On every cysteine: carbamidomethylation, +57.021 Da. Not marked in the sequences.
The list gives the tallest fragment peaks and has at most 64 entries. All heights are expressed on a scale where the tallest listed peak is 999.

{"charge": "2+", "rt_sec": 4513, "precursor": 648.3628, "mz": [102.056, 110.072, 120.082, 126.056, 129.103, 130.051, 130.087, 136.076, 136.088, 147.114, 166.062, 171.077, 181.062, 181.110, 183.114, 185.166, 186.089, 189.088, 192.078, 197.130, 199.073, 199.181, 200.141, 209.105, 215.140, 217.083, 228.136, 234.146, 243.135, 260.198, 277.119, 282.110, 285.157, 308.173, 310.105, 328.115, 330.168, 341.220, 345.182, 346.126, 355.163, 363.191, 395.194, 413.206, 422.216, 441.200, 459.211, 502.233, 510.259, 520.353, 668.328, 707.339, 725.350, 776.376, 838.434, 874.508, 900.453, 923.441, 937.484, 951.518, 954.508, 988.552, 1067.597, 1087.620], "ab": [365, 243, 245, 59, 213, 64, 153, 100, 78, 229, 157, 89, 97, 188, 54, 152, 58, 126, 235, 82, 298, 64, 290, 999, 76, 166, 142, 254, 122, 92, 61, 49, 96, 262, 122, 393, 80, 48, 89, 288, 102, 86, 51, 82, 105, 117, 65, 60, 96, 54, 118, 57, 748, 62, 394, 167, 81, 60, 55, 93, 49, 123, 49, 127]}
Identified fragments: 147.114: y_1 | 260.198: y_2 | 520.353: y_4 | 874.508: y_7 | 988.552: y_8 | 1087.620: y_9 | 209.105: b_2 | 308.173: b_3 | 422.216: b_4 | 776.376: b_7 | 923.441: b_8 | 129.103: y_1-H2O | 130.087: y_1-NH3 | 181.110: a_2 | 355.163: int. PEQ | 502.233: int. PEQF | 102.056: imm. E | 110.072: imm. H | 120.082: imm. F
Matches:
#1 AHVNPEQFLLK | confident
Mods: none; Error: +5.9 ppm; Explained intensity: 39%; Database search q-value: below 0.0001; From protein: Mitochondrial 54S ribosomal protein YmL10/YmL18 (MRPL10, Q59ZI7); Taxon: Candida albicans; Measured neutral mass: 1294.711 Da; Order not shown by the fragments: A1-H2, P5-Q7
Another precursor seems to contribute: ESELLGGTFESK (2+), giving 217.083: b_2 | 234.146: y_2 | 346.126: b_3 | 363.191: y_3 | 459.211: b_4 | 510.259: y_4 | 668.328: y_6 | 725.350: y_7 | 838.434: y_8 | 951.518: y_9

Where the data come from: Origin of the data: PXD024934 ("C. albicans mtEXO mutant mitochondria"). Taxonomy: Candida albicans. Sample conditions: material: isolated mitochondria; extract: FASP trypsin digest. Protease used: trypsin. The measurements used LTQ Orbitrap Elite as the mass spectrometer and HCD for fragmentation.